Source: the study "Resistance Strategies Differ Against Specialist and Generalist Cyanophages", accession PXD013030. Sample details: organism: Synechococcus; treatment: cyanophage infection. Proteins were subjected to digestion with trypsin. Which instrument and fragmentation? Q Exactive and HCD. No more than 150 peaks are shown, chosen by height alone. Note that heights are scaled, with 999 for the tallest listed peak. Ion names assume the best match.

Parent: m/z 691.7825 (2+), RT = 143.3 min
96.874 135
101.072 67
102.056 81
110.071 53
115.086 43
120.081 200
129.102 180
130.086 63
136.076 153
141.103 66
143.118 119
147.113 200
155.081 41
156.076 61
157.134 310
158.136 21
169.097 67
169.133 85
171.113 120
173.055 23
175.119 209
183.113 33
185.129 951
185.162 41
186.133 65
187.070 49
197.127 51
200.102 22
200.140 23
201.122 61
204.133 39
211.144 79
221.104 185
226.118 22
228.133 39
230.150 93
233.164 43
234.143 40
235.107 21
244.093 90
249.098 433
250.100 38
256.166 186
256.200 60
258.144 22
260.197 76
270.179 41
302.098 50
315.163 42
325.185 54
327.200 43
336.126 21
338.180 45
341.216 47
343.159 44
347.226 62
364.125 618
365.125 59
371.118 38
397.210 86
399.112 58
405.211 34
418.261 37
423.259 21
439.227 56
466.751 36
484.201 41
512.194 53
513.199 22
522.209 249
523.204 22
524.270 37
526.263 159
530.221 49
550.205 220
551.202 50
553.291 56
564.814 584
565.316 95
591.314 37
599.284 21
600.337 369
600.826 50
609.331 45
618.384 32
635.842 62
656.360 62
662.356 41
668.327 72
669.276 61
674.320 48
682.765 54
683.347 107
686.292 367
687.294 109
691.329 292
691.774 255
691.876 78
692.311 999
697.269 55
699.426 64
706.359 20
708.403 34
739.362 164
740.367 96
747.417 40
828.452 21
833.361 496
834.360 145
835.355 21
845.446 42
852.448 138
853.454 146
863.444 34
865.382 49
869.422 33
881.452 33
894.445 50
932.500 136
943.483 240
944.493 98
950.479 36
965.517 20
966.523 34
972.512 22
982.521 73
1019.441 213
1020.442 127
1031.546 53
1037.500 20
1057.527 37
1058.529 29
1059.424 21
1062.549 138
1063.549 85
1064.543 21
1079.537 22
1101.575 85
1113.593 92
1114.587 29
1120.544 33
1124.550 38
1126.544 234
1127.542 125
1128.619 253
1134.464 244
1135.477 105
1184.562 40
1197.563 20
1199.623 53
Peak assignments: 175.119 y1 +R | 338.180 y2 +Y | 439.227 y3 +T | 526.263 y4 +S | 686.292 y5 +C[Carbamidomethyl] | 833.361 y6 +F | 1019.441 y7 +W | 1134.464 y8 +D | 249.098 b2 +[Gln->pyro-Glu]-QH | 364.125 b3 +D | 550.205 b4 +W | 697.269 b5 +F | 221.104 a2 | 336.126 a3 | 522.209 a4 | 669.276 a5 | 101.072 imm. Q | 110.071 imm. H | 120.081 imm. F | 136.076 imm. Y | 250.100 b2 isotope | 365.125 b3 isotope | 687.294 y5 isotope | 834.360 y6 isotope | 1020.442 y7 isotope | 1135.477 y8 isotope
Proposed sequence: [Gln->pyro-Glu]-QHDWFC[Carbamidomethyl]STYR
Conf.: confident
PTMs: cyclisation to pyroglutamate on the N-terminus and carbamidomethylation on C6; Chemical formula: C62H79N17O18S; Monoisotopic mass: 1381.5510 Da; Error: -0.4 ppm; Intensity explained: 30%; Bond coverage: 8 of 9; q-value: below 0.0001; Stretches of unproven order: Q1-H2